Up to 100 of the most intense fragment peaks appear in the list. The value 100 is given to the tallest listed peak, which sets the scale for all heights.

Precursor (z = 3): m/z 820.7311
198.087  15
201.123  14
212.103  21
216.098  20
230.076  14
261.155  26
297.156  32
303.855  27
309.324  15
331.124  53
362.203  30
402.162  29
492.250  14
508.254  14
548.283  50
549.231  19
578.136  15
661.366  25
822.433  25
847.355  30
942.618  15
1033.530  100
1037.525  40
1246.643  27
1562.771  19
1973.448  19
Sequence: TNDAFSPNPAQANVGDTVIWTNK, 0.99
Calculated mass: 2459.1717 Da; Intensity explained: 73%; Cleavages seen: 11 of 22; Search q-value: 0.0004; Order taken from the database: T1-N2, S6-N8, P9-A12, N13-V14, G15-V18, N22-K23
Matched peaks: b2-H2O 198.087, TV internal 201.123, PN internal 212.103, b2 216.098, ND internal 230.076, y2 261.155, PAQ internal 297.156, b3 331.124, y3 362.203, b4 402.162, PNPAQ internal 508.254, y4 548.283, b5 549.231, y5 661.366, b8 847.355, y9 1033.530, y11 1246.643

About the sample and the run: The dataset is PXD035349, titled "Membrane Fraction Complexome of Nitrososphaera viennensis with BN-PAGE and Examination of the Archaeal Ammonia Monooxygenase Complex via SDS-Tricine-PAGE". Species: Nitrososphaera viennensis EN76. Recorded for this sample: strain: EN76; material: membrane fraction; medium: freshwater medium with ammonium chloride and pyruvate; setting: continuous bioreactor culture; extract: n-dodecyl-beta-D-maltoside solubilised membrane proteins, gel bands. Protease for the digest: trypsin. Mass spectrometer used: Q Exactive HF. These are deconvoluted peaks, so an ion of higher charge, the precursor included, can appear at its 1+ m/z.